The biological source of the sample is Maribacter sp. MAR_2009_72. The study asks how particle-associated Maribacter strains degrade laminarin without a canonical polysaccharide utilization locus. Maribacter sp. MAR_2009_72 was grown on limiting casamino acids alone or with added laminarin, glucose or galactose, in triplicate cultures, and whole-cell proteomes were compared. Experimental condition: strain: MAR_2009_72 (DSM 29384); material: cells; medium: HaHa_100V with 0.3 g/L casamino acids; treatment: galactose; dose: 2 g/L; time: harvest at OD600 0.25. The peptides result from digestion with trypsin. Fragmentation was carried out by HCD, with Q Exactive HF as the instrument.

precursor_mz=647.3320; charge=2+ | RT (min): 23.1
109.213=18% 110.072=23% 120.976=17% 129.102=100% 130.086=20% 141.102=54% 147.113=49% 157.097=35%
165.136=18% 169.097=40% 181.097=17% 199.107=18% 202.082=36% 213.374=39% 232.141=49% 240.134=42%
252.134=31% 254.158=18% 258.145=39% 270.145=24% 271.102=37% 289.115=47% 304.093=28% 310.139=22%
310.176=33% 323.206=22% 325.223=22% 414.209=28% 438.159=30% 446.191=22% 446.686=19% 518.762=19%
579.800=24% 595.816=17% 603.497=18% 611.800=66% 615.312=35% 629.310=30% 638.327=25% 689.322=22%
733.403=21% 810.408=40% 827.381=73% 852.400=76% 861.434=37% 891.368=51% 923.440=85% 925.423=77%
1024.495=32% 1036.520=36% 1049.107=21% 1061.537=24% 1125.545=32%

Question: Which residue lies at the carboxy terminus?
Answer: It is lysine (K).

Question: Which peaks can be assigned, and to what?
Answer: {"147.113": "y1 +K", "310.176": "y2 +Y", "852.400": "y6", "923.440": "y7 +A", "1036.520": "y8 +L", "518.762": "y8^2", "157.097": "b2 +VG", "258.145": "b3 +T", "130.086": "y1-NH3", "240.134": "b3-H2O", "129.102": "a2", "638.327": "p-H2O^2", "110.072": "H immonium"}

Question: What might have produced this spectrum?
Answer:
- VGTLAYNQHYK (prob. 99%)